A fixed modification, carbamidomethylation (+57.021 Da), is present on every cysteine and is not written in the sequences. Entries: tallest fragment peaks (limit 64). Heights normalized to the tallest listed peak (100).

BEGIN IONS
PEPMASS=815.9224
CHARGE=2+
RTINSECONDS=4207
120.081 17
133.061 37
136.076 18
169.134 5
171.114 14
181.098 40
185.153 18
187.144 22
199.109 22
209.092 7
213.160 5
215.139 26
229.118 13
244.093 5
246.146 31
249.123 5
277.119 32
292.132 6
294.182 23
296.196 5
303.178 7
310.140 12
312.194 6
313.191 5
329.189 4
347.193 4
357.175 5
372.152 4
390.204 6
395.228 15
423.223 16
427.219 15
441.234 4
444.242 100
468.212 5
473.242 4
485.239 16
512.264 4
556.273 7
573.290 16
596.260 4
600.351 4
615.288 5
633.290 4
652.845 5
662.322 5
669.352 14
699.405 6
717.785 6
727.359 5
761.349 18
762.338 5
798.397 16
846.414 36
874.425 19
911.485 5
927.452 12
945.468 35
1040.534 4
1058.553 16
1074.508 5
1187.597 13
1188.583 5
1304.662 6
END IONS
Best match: FEIGGEQLAIEPTLN
Est. probability: 99%
Modified residues: none
Chemical formula: C73H115N17O25
Monoisotopic mass: 1629.8250 Da
Precursor error: +3.2 ppm
Bond coverage: 11 of 14
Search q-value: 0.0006
Taxon: Brucella abortus
Order taken from the database: F1-E2, G4-E6
Peak assignments: [(120.08, "imm F"), (133.06, "y1"), (171.11, "int(IG)"), (181.10, "int(PT-H2O)"), (187.14, "int(TL-CO)"), (199.11, "int(PT)"), (215.14, "int(TL)"), (229.12, "y2-NH3"), (244.09, "int(GGE)"), (246.15, "y2"), (249.12, "a2"), (277.12, "b2"), (294.18, "int(PTL-H2O)"), (312.19, "int(PTL)"), (347.19, "y3"), (357.18, "int(EIGG)"), (372.15, "int(GGEQ)"), (390.20, "b3"), (427.22, "y4-NH3"), (441.23, "int(IEPT)"), (444.24, "y4"), (573.29, "y5"), (633.29, "b6"), (669.35, "y6-NH3"), (761.35, "b7"), (874.43, "b8"), (927.45, "b9-H2O"), (945.47, "b9"), (1040.53, "b10-H2O"), (1058.55, "b10"), (1187.60, "b11")]

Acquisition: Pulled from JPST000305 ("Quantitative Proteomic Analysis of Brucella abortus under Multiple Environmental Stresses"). Organism: Brucella abortus. Sample details: strain: 104-M; material: cells. The digesting enzyme was trypsin. Instrument used: Q Exactive.